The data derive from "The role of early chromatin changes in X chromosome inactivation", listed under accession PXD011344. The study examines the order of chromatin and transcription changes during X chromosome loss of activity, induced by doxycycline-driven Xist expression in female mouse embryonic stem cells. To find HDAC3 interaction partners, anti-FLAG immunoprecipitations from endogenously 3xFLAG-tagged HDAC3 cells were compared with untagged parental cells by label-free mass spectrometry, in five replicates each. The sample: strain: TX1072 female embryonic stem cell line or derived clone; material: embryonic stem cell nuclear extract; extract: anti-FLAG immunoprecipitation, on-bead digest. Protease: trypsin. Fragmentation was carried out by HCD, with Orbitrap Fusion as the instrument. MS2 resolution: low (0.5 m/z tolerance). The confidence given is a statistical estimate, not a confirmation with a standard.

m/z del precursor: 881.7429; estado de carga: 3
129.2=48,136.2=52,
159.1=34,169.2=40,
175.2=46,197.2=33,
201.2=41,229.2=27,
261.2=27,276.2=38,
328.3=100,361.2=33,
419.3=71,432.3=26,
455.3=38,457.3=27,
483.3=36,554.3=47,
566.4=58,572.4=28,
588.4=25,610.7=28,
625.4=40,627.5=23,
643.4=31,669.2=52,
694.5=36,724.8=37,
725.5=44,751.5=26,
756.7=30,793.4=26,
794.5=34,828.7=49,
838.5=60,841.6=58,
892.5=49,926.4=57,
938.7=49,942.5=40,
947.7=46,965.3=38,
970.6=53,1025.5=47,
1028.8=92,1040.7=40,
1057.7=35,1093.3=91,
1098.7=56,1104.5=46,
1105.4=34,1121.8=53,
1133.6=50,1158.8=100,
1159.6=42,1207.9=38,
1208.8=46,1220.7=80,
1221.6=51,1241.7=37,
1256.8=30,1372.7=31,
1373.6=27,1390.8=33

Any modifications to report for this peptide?
No modifications to list.

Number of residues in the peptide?
It contains 21 residues.

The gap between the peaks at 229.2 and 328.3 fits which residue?
Subtraction gives 99.1, which matches the residue mass of valine (V) (99.1).

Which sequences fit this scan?
MPVMEYQMNEGISYEFKFPFR (0.99)

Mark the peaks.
{"136.2": "imm(Y)", "175.2": "y1", "201.2": "a2", "229.2": "b2", "328.3": "b3", "419.3": "y3", "566.4": "y4", "588.4": "b5", "610.7": "y9(2+)", "627.5": "b10(2+)", "694.5": "y5", "751.5": "b6 or y12-H2O(2+)", "838.5": "y20(3+)", "841.6": "y6", "970.6": "y7", "1028.8": "y16(2+)", "1093.3": "y17(2+)", "1133.6": "y8", "1158.8": "y18(2+)", "1220.7": "y9", "1221.6": "y9 isotope", "1256.8": "y20(2+)", "1390.8": "y11"}

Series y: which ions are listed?
y1, y3, y4, y5, y6, y7, y8, y9, y11, y16, y17, y18 and y20.